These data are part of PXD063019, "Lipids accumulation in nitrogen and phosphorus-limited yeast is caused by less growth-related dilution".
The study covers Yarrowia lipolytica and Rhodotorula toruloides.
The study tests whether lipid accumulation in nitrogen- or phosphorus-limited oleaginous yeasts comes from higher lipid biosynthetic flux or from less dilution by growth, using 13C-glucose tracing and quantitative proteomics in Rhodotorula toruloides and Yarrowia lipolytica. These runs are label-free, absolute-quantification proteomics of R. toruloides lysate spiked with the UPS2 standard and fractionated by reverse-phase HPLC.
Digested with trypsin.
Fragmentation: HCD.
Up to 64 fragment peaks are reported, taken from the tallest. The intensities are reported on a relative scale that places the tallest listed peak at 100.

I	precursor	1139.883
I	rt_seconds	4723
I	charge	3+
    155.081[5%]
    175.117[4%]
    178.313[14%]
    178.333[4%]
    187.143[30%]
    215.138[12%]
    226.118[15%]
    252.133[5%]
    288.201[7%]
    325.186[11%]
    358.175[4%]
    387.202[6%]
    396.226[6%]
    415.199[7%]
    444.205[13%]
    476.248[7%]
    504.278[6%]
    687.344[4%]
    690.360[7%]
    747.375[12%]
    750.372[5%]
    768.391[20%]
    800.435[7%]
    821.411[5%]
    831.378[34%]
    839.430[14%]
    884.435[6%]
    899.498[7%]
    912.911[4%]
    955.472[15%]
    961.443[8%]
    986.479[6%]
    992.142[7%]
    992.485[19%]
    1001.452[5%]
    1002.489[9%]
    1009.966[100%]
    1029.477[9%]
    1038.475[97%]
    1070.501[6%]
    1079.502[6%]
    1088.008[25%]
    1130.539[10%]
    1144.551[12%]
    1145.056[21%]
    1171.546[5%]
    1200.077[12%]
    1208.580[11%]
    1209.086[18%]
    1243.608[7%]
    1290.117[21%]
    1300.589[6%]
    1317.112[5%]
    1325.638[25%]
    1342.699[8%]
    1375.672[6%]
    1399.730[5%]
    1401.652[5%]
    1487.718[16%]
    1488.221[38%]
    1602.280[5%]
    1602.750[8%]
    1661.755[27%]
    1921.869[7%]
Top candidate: TLNDPQVAYQLVGPPYPYTETDAHGWSELR
Confidence in the match: firm
Next best: -
Calculated monoisotopic mass: 3416.6313 Da
Backbone bonds with an ion: 23 of 29
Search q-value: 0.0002
Assigned peaks: 175.117 -> y1+ | 288.201 -> y2+ | 504.278 -> y4+ | 690.360 -> y5+ | 747.375 -> y6+ | 884.435 -> y7+ | 955.472 -> y8+ | 1070.501 -> y9+ | 1171.546 -> y10+ | 1300.589 -> y11+ | 1401.652 -> y12+ | 1661.755 -> y14+ | 831.378 -> y14++ | 912.911 -> y15++ | 1921.869 -> y16+ | 961.443 -> y16++ | 1009.966 -> y17++ | 1038.475 -> y18++ | 1088.008 -> y19++ | 1144.551 -> y20++ | 1208.580 -> y21++ | 1290.117 -> y22++ | 1325.638 -> y23++ | 1487.718 -> y26++ | 215.138 -> b2+ | 444.205 -> b4+ | 768.391 -> b7+ | 839.430 -> b8+ | 1002.489 -> b9+ | 1130.539 -> b10+ | 1342.699 -> b12+ | 1399.730 -> b13+ | 1001.452 -> y17-NH3++ | 1029.477 -> y18-H2O++ | 1079.502 -> y19-NH3++ | 1200.077 -> y21-NH3++ | 1317.112 -> y23-NH3++ | 750.372 -> b7-H2O+ | 821.411 -> b8-H2O+ | 187.143 -> a2+ | 155.081 -> int. GP | 226.118 -> int. PQ | 252.133 -> int. GPP | 325.186 -> int. PQV | 358.175 -> int. PPY | 396.226 -> int. PQVA | 415.199 -> int. GPPY | 476.248 -> int. AYQL | 687.344 -> int. PQVAYQ | 1145.056 -> y20++ 13C | 1209.086 -> y21++ 13C | 1488.221 -> y26++ 13C